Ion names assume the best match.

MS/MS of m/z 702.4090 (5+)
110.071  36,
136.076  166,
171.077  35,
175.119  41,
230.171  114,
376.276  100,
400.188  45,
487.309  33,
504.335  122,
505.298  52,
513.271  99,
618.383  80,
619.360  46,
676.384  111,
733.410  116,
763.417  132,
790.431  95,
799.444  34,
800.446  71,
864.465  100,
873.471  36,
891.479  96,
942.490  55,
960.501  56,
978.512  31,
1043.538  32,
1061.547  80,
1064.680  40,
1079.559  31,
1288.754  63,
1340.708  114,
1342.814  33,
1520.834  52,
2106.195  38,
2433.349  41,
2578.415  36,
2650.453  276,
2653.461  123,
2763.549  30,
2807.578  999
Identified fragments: 175.119 = y1 +R, 1064.680 = y7, 110.071 = immonium H, 136.076 = immonium Y, 230.171 = intact tag
Possible identities:
- [TMT6plex]-IHIGENPYK[TMT6plex]NADGLIAHAAPK[TMT6plex]PPQLR	0.60
Precursor neutral mass: 3507.009 Da

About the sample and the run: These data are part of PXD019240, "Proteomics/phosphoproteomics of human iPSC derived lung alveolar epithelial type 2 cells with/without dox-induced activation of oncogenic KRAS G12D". Species of origin: Homo sapiens. Experimental condition: strain: iPSC line with NKX2-1 GFP and SFTPC tdTomato reporters; material: iPSC-derived alveolar epithelial type 2 cells; genotype: doxycycline-inducible KRAS G12D in AAVS1; extract: whole proteome; tmt mix: doxycycline vs vehicle. Enzyme: trypsin. These spectra were measured on Q Exactive HF-X. Fragment peaks have been charge-reduced to 1+ wherever their charge could be determined.